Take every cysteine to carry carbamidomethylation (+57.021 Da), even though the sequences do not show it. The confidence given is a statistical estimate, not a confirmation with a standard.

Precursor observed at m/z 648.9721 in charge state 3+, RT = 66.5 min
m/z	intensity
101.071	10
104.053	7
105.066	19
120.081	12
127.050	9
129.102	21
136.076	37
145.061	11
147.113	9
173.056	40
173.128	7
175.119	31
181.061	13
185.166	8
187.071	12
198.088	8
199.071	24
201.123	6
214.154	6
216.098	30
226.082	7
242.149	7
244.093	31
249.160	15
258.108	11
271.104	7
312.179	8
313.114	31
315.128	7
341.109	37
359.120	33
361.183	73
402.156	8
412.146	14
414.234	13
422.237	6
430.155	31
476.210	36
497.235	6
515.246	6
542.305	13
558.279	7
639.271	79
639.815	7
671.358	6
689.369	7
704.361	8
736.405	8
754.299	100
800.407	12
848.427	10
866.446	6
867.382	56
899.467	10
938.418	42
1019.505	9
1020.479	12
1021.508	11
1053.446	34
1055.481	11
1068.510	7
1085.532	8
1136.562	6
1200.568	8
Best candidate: SQGGSSIQDGEVELM[Oxidation]VHR
Conf.: 99%
Other possibilities: nothing close
Mods: oxidation on M15 | Chemical formula: C78H129N25O31S | Calculated mass: 1943.9007 Da | Precursor error: -3.2 ppm | Protein: alpha-mannosidase (DPMN_035724, A0A9D4M9P2) | Protein positions: 1101-1118 | Neutral mass: 1943.894 Da | Order not fixed by the main ion series: S1-Q2, G3-Q8, G10-E11, M15-V16
Peak assignments: 101.071 immonium Q, 104.053 immonium M, 175.119 y1, 198.088 b2-H2O, 199.071 b2-NH3, 216.098 b2, 312.179 y2, 313.114 b4-NH3, 558.279 y4, 671.358 y5, 736.405 y6-CH4SO, 800.407 y6, 899.467 y7, 1068.510 y9-NH3, 1085.532 y9, 1136.562 y10-CH4SO, 1200.568 y10

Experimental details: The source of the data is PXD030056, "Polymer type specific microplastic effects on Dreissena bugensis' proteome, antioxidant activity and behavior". Sample: Dreissena rostriformis bugensis. Conditions of this sample: material: digestive gland. Digestion: trypsin. The experiment used Q Exactive HF-X as its mass spectrometer.